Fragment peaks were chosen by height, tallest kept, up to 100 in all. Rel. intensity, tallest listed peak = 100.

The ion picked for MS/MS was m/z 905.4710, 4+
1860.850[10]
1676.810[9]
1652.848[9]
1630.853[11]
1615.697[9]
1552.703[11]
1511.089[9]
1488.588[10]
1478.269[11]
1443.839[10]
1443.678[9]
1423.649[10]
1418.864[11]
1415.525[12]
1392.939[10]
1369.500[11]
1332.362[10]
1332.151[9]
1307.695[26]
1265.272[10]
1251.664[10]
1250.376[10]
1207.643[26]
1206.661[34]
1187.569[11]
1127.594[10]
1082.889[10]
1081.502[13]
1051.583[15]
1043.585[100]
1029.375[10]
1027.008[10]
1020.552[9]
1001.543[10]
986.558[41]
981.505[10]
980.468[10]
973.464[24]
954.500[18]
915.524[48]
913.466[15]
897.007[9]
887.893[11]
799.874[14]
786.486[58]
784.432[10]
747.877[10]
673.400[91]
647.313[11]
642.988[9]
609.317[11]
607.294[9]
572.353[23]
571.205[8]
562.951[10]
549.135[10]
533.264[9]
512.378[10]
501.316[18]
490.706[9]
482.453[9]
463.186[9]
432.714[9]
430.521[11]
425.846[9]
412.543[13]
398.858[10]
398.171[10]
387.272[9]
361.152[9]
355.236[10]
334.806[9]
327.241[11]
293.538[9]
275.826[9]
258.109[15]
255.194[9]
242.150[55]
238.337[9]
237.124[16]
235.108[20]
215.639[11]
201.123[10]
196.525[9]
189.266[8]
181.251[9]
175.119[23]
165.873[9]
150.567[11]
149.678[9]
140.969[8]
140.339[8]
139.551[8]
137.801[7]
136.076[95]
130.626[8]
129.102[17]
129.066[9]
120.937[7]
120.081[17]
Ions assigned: y1+ = 175.119; y3+ = 387.272; y4+ = 501.316; y5+ = 572.353; y6+ = 673.400; y7+ = 786.486; y8+ = 915.524; y9+ = 986.558; y10+ = 1043.585; y11+ = 1206.661; y12+ = 1307.695; b2+ = 129.066; b3+ = 242.150; b4+ = 355.236; b19-NH3++ = 1027.008; a4+ = 327.241; int LS = 201.123; int SF = 235.108; int GAE = 258.109; int SFY = 398.171; int LSM(ox)D = 463.186; immonium F = 120.081; immonium Y = 136.076
ID: GALLSM(ox)DALDLTDKLVSFYLETYGAELTANVLR
Probability: 90%
PTMs: oxidation on M6
Elemental formula: C162H260N38O53S
Calculated mass: 3617.8539 Da
Intensity explained: 48%
Cleavages seen: 14 of 32
From protein: Apoptosis-associated speck-like protein containing a CARD (PYCARD, Q9ULZ3)
Taxon: Homo sapiens
Order not fixed by the main ion series: G1-A2, S5-E21, V31-L32

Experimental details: The material is from Homo sapiens. The sample: clinical group: histologically normal; time: adult; material: natural killer cells; extract: basic reversed-phase peptide fractionation; method: basic reversed-phase fractionation, LTQ Orbitrap Elite; fraction: 02. Proteins were subjected to digestion with trypsin. Fragmentation | HCD.